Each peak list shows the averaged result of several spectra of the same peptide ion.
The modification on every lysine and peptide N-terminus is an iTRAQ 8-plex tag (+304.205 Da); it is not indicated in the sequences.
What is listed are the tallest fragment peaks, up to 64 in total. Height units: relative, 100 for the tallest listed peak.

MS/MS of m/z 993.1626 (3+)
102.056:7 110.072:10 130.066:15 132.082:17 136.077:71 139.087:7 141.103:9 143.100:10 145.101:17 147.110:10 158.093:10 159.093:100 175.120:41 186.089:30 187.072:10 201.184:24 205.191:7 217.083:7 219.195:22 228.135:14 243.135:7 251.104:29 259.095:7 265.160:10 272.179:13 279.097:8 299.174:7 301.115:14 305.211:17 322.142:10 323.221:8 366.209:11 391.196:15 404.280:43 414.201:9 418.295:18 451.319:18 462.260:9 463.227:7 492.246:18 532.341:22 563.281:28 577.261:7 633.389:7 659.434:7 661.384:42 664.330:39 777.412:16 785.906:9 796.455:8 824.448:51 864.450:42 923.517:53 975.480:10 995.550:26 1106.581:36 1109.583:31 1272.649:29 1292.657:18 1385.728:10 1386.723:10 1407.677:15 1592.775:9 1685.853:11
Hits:
1. VQEYVAN(+0.98)YINADWIESLTATSER | confident
PTMs: deamidation on N7; Calculated monoisotopic mass: 2976.4660 Da; Intensity explained: 76%; Taxon: Escherichia coli
Labelled peaks:
imm(E)	102.056
imm(Y)	136.077
y(1)-NH3	158.093
imm(W)	159.093
y(1)	175.120
internal-NA	186.089
internal-AN(+0.98)	187.072
internal-ES	217.083
internal-IN	228.135
internal-IE	243.135
internal-N(+0.98)Y-CO	251.104
internal-N(+0.98)Y	279.097
internal-INA	299.174
internal-NAD	301.115
tag ion	305.211
y(3)	391.196
b(1)	404.280
internal-INAD	414.201
internal-EYVA	463.227
y(4)	492.246
b(2)	532.341
y(5)	563.281
a(3)	633.389
b(3)	661.384
y(6)	664.330
y(7)	777.412
a(4)	796.455
b(4)	824.448
y(8)	864.450
b(5)	923.517
y(9)-H2O	975.480
y(10)	1106.581
b(7)	1109.583
b(8)	1272.649
y(11)	1292.657
b(9)	1385.728
b(9)+i	1386.723
y(12)	1407.677
y(14)	1592.775
b(12)	1685.853

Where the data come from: Organism of origin: Escherichia coli. Precursors were fragmented using HCD.